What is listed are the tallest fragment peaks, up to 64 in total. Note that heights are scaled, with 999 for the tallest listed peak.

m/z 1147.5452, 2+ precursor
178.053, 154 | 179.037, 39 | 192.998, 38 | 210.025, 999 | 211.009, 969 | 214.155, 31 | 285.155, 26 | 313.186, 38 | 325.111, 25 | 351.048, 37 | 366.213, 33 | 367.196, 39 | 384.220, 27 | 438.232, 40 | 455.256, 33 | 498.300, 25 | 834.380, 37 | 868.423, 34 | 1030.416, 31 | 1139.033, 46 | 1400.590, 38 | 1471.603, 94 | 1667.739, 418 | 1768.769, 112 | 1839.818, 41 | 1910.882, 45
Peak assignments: 1030.416 [y9]; 1400.590 [y12]; 1471.603 [y13]; 1667.739 [y15]; 834.380 [y15^2]; 1768.769 [y16]; 1839.818 [y17]; 1910.882 [y18]; 313.186 [b3]; 384.220 [b4]; 455.256 [b5]; 366.213 [b4-H2O]; 367.196 [b4-NH3]; 438.232 [b5-NH3]; 214.155 [a2]; 1139.033 [precursor-NH3^2]; 285.155 [internal VAN]
Match: QIAAAATPVANQQDSC[Carbamidomethyl]EFGSTK, highly likely
PTMs: carbamidomethylation on C16
Calculated mass: 2293.0645 Da
Error: +5.0 ppm
Explained intensity: 33%
Cleavages seen: 8 of 21
From protein: Phosphate carrier protein, mitochondrial (Mpcp2, Q9XZE4)
Residues: 39-60
Protein's organism: Drosophila melanogaster
Precursor neutral mass: 2293.076 Da
Residues the ladder does not order: Q1-A3, P8-V9, N11-Q13, D14-K22

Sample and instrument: The sample was sourced from Drosophila melanogaster. The sample: material: whole larvae lysate; extract: anti-Myc immunoprecipitation. Digested with trypsin. Which instrument? Q Exactive.